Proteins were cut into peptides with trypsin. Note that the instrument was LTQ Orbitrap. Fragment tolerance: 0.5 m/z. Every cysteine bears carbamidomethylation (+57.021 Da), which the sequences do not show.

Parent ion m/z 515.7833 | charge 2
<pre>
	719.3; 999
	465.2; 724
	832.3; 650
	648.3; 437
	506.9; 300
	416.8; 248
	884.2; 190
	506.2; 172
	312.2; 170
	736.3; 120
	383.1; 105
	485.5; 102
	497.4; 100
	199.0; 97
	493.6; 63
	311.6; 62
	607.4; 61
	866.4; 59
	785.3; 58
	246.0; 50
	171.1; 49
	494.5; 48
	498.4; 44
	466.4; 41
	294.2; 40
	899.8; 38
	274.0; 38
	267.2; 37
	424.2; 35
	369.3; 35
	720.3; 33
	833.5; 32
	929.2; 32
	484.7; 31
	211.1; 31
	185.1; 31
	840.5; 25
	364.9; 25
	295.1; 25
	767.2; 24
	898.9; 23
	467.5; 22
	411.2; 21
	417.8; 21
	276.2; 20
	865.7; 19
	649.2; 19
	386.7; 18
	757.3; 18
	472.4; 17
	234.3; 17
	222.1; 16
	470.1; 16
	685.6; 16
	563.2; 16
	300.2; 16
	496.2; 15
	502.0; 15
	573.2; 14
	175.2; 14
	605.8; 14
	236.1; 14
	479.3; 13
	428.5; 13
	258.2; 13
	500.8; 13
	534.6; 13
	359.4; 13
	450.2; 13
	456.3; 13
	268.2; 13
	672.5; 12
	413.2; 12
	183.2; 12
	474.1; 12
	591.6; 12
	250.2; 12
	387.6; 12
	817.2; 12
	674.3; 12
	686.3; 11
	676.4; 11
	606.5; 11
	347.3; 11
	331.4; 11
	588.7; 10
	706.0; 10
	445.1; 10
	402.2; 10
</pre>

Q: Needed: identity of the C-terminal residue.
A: Lysine [K].

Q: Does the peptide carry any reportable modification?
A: No.

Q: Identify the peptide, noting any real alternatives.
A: TPIAECLVK
Probability correct: 99%

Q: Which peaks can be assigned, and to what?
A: y6 = 719.3, y8(2+) = 465.2, y7 = 832.3, y5 = 648.3, parent-18(2+) = 506.9, y7(2+) = 416.8, b8 = 884.2, b3 = 312.2, b4 = 383.1, b2 = 199.0, b8-18 = 866.4, b7 = 785.3, y2 = 246.0, a2 = 171.1, b3-18 = 294.2, y6 isotope = 720.3, y7 isotope = 833.5, b7-18 = 767.2, y5 isotope = 649.2

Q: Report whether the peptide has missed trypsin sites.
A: None were missed.